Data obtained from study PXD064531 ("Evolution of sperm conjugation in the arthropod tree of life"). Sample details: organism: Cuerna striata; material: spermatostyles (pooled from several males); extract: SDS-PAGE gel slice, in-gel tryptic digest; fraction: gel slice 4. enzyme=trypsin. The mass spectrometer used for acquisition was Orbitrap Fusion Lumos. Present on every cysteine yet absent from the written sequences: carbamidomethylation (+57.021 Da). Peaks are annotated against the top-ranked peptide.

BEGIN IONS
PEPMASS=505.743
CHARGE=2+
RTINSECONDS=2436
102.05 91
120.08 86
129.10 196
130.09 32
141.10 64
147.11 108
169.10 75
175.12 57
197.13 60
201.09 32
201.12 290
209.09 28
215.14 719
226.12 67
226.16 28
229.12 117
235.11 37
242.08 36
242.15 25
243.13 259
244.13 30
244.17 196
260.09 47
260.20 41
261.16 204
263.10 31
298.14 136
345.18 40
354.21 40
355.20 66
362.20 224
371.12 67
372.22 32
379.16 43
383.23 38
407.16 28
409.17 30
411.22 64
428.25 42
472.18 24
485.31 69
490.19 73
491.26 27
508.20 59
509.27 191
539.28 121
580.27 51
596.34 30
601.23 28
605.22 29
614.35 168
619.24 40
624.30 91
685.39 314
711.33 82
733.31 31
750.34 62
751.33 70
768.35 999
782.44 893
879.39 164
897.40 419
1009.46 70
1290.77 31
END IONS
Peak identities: y1 = 147.11, y2 = 261.16, y3 = 362.20, y4 = 509.27, y5 = 624.30, y6 = 711.33, y7 = 768.35, y8 = 897.40, b2 = 243.13, y1-H2O = 129.10, y1-NH3 = 130.09, y2-NH3 = 244.13, y3-NH3 = 345.18, y4-H2O = 491.26, y7-NH3 = 751.33, y8-H2O = 879.39, a2 = 215.14, DF-CO internal = 235.11, GSD-H2O internal = 242.08, GSD internal = 260.09, DF internal = 263.10, GSDF internal = 407.16, imm(E) = 102.05, imm(F) = 120.08
Top hit: LEGSDFTNK
Assignment confidence: confident
Lower-ranked matches: none
PTMs: none | Formula: C43H67N11O17 | Theoretical neutral mass: 1009.4716 Da | Matched intensity: 53% | Bond coverage: 8 of 8 | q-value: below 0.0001 | Precursor neutral mass: 1009.471 Da | Stretches of unproven order: none